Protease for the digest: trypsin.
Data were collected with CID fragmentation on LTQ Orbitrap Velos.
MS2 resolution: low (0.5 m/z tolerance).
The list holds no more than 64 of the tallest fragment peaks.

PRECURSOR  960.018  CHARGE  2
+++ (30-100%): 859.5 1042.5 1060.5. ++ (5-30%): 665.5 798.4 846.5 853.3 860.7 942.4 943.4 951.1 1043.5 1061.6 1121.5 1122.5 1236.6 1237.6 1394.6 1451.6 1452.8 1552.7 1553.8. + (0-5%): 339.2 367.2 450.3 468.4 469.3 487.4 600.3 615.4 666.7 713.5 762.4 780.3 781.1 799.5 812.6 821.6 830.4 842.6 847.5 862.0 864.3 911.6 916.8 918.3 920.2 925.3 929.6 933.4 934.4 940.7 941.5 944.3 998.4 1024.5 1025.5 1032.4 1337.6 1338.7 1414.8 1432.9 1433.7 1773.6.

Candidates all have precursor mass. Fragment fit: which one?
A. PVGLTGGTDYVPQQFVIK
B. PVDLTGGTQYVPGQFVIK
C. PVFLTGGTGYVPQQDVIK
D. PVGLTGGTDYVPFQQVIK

Answer: D
Ion matches (b and y): 14 for A, 3 for B, 4 for C and 17 for D.

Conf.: 0.99
Identified fragments: y(5) (615.4); y(6) (762.4); y(7) (859.5); y(9) (1121.5); y(10) (1236.6); y(11) (1337.6); y(12) (1394.6); y(13) (1451.6); y(14) (1552.7); y(16)(2+) (862.0); b(4) (367.2); b(9) (798.4); b(11) (1060.5); y(8)-NH3 (941.5); y(13)-H2O (1433.7); b(5)-H2O (450.3); b(9)-H2O (780.3); b(11)-H2O (1042.5); a(4) (339.2); a(10) (933.4); a(11) (1032.4); p-H2O(2+) (951.1); b(9) M+1 (799.5); y(7) M+1 (860.7); b(11)-H2O M+1 (1043.5); b(11) M+1 (1061.6); y(9) M+1 (1122.5); y(10) M+1 (1237.6); y(11) M+1 (1338.7); y(13) M+1 (1452.8); y(14) M+1 (1553.8)